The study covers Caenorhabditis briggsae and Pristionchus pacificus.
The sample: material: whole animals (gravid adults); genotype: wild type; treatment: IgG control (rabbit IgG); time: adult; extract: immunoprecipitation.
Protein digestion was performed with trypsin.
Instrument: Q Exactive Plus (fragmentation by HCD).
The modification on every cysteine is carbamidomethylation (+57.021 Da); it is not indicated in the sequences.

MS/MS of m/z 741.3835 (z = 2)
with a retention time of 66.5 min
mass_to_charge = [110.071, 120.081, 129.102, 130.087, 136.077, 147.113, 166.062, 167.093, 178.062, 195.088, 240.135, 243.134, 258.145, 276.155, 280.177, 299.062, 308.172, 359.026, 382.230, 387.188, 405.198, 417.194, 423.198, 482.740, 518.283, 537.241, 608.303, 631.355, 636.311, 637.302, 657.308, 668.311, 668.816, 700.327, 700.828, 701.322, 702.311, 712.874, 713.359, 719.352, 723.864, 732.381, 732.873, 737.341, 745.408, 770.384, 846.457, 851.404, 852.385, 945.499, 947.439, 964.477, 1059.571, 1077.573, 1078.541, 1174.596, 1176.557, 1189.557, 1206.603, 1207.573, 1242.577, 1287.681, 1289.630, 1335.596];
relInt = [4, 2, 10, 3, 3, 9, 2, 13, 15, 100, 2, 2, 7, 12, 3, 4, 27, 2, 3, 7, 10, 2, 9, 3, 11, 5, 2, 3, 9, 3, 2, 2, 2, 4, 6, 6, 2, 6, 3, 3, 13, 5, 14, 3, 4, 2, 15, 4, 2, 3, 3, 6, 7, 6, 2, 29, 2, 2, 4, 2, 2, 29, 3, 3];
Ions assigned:
147.11  y1
276.16  y2
405.20  y3
518.28  y4
745.41  y6
846.46  y7
1059.57  y9
1174.60  y10
1287.68  y11
712.87  y12++
195.09  b2
308.17  b3
423.20  b4
537.24  b5
636.31  b6
851.40  b8
964.48  b9
1077.57  b10
1206.60  b11
129.10  y1-H2O
130.09  y1-NH3
258.15  y2-H2O
387.19  y3-H2O
719.35  b7-H2O
417.19  b8-H2O++
167.09  a2
280.18  a3
732.38  parent-H2O++
732.87  parent-NH3++
243.13  int(LE)
110.07  imm H
Suggested sequence: GHIDNVTNILEEK (99%)
PTMs: none
Calculated mass: 1480.7522 Da
Mass error: +0.2 ppm
Explained intensity: 77%
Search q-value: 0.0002
Protein's organism: Pristionchus pacificus
Measured neutral mass: 1480.752 Da
Order taken from the database: none